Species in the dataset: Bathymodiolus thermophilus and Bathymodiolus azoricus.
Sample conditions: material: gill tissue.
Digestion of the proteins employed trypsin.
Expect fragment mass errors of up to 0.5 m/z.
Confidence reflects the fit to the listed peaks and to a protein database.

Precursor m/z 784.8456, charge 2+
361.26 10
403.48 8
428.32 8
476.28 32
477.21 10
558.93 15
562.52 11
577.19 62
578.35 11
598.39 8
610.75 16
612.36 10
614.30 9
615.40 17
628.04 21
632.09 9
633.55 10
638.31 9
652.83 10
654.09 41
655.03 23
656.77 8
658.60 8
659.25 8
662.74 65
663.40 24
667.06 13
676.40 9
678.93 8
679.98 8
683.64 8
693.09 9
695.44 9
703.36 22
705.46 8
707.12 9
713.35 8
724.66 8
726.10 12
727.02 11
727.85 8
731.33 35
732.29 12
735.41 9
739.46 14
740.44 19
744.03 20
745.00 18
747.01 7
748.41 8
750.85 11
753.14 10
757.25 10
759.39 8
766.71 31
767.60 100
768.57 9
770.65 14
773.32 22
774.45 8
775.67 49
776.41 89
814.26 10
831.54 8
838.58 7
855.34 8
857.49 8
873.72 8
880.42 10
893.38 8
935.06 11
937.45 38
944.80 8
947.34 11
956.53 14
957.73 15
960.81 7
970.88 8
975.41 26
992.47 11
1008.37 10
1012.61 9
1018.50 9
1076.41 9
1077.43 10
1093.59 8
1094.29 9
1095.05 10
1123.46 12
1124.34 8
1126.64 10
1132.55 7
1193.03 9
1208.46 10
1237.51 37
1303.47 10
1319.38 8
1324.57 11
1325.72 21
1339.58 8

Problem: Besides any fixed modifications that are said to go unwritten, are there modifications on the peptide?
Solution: Yes, it is modified: oxidation on M6.

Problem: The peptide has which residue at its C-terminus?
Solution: The residue is arginine (R).

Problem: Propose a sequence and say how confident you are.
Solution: MLSNWM[Oxidation]NVTDEGR
Conf.: 0.99

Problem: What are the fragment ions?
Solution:
  361.26 y3
  476.28 y4
  577.19 y5
  676.40 y6
  937.45 y8
  1123.46 y9
  562.52 y9^2+
  1237.51 y10
  1324.57 y11
  662.74 y11^2+
  893.38 b7
  992.47 b8
  1093.59 b9
  1208.46 b10
  659.25 y6-17
  428.32 b4-18
  614.30 b5-18
  615.40 b5-17
  975.41 b8-17
  1076.41 b9-17
  1319.38 b11-18
  775.67 precursor-18^2+
  477.21 y4 M+1
  578.35 y5 M+1
  1124.34 y9 M+1